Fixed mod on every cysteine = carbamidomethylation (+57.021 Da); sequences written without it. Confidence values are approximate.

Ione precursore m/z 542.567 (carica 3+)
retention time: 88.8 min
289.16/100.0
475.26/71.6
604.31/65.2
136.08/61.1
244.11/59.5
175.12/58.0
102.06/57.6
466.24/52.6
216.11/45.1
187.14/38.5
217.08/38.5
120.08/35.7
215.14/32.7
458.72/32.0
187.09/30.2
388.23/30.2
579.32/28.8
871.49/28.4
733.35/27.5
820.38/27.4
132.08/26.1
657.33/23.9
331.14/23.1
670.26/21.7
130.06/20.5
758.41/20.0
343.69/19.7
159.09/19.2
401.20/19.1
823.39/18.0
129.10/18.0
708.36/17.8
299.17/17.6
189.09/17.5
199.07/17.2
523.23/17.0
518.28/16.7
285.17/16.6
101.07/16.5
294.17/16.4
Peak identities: y_1+ (175.12), y_3+ (289.16), y_4+ (388.23), y_5+ (475.26), y_6+ (604.31), y_7+ (733.35), y_8+ (820.38), b_2+ (244.11), b_3+ (331.14), a_2+ (216.11), int. SE-CO (189.09), int. SE-H2O (199.07), int. SE (217.08), imm(Q) (101.07), imm(E) (102.06), imm(W) (159.09)
Possible peptides:
1. GWSMSEQSEESVGGR | almost certain
Modifications: none; Intensity explained: 52%; Protein: LIM domain and actin-binding protein 1 (LIMA1, Q9UHB6); Location: 615-629; Organism: Homo sapiens; Measured neutral mass: 1624.679 Da

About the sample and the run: The origin of the sample is Homo sapiens. The sample: material: colorectal tissue, microdissected cells (FFPE); clinical group: normal mucosa. The digestion used trypsin. Tandem mass spectra were obtained by HCD.